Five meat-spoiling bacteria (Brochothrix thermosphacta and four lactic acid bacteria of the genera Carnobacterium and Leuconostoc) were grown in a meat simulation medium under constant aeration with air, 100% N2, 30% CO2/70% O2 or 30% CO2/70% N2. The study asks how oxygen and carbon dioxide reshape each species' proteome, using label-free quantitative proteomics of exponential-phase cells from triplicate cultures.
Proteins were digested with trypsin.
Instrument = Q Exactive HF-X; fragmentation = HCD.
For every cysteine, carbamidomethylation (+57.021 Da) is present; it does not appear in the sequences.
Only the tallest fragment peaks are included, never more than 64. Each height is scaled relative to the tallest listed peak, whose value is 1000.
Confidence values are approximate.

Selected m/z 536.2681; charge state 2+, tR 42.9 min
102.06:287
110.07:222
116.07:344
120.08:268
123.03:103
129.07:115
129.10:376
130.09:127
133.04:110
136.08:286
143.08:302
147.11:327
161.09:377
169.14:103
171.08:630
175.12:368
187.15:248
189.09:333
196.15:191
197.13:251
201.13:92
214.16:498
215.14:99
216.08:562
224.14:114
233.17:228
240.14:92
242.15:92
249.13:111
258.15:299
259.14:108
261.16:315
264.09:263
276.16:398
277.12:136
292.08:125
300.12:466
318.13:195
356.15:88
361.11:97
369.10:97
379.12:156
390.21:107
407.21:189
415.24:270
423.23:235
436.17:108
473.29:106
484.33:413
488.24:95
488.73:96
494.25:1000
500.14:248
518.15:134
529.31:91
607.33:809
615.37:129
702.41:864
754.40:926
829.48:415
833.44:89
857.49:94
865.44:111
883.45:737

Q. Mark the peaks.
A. 175.12 y1, 407.21 y3, 494.25 y4, 607.33 y5, 754.40 y6, 883.45 y7, 189.09 b2, 318.13 b3, 259.14 y2-NH3, 865.44 y7-H2O, 171.08 b2-H2O, 300.12 b3-H2O, 161.09 a2, 390.21 int. EFL, 102.06 imm. E, 120.08 imm. F

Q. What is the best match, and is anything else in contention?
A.
1. STEFLSMTR 0.99

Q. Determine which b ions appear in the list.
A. b2 and b3.

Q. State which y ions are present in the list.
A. y1, y3, y4, y5, y6 and y7.

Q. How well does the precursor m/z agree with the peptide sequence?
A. The calculated m/z comes out at 536.2606, for an error of +14.0 ppm.